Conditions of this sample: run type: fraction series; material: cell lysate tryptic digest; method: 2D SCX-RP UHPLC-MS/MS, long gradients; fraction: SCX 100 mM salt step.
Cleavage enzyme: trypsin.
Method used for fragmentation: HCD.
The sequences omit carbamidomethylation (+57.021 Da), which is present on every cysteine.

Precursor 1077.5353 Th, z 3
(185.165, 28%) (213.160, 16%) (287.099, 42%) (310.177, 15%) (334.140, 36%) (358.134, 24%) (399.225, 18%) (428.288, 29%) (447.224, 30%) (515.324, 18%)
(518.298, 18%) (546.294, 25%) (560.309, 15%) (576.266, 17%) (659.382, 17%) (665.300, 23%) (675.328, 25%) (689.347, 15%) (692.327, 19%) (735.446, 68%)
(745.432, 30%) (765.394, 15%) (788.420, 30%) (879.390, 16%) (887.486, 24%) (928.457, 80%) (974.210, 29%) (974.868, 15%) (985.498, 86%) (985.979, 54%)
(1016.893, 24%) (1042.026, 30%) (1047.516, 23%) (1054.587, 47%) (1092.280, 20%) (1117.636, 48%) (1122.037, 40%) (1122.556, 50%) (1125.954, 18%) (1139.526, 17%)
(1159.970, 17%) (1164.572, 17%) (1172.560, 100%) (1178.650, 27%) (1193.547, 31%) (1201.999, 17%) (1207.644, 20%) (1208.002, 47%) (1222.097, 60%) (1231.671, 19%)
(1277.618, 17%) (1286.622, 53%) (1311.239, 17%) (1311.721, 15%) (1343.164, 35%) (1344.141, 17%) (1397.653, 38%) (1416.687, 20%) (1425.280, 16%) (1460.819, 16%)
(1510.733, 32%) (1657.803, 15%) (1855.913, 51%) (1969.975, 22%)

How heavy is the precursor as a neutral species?
The calculation (m/z − 1.00728) × 3 returns 3229.584 Da.

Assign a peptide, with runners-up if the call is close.
LVGEFLEVTCINPTFICDHPQ[+0.9840]IMSPLAK - 0.99

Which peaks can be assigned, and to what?
y20++ (1172.560); y16++ (928.457); y21++ (1222.097); y22++ (1286.622); y16 (1855.913); y19++ (1122.037); y12 (1397.653); internal GEF (334.140); y23++ (1343.164); y13 (1510.733); b7 (788.420); internal GEFL (447.224); y18++ (1042.026); y4 (428.288); a2 (185.165); b5 (546.294); b8 (887.486); y17 (1969.975); y24++ (1416.687); a5 (518.298); y5 (515.324); b4 (399.225); y22-H2O++ (1277.618); b6 (659.382); b2 (213.160); y14 (1657.803)

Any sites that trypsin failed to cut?
The peptide contains none.

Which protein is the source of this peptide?
Lysine--tRNA ligase (KARS1, Q15046), residues 447 to 474.

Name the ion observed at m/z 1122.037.
m/z 1122.037 is identified as y19++, representing the last 19 residues (CINPTFICDHPQIMSPLAK), charge 2+.

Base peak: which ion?
m/z 1172.560 is labelled y20++, which refers to the last 20 residues (TCINPTFICDHPQIMSPLAK), charge 2+.